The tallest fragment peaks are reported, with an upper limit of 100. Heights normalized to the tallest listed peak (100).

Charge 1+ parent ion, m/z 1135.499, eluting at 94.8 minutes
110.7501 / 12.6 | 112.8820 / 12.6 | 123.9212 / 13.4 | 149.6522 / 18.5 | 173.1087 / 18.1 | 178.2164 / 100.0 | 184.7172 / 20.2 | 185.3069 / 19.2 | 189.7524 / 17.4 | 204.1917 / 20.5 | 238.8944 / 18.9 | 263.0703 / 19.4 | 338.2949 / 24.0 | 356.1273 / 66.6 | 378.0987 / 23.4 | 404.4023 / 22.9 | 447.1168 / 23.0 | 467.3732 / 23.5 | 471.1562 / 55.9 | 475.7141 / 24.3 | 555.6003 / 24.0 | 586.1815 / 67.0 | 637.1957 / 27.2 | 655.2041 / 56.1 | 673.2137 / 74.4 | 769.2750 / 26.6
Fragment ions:
  263.0703 internal-M[+15.9949]D
  356.1273 b(3)
  378.0987 internal-M[+15.9949]DD
  471.1562 b(4)
  586.1815 b(5)
  655.2041 b(6)-H2O
  673.2137 b(6)
  769.2750 b(7)-NH3
Call: [-17.0265]-QPM[+15.9949]DDSLIAF
Est. probability: 90%
Monoisotopic mass: 1134.4903 Da | Share of listed intensity explained: 47% | Bonds covered: 4 of 9 | Protein: GON-4-like protein (GON4L, Q3T8J9) | Species: Homo sapiens | Residues the ladder does not order: Q1-M3, L7-F10

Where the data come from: organism=Homo sapiens. Sample details: extract: HLA-I bound peptides (immunoprecipitation). Take into account that no protease digestion was applied to these peptides. MS2 spectra: HCD, acquired on Orbitrap Fusion Lumos.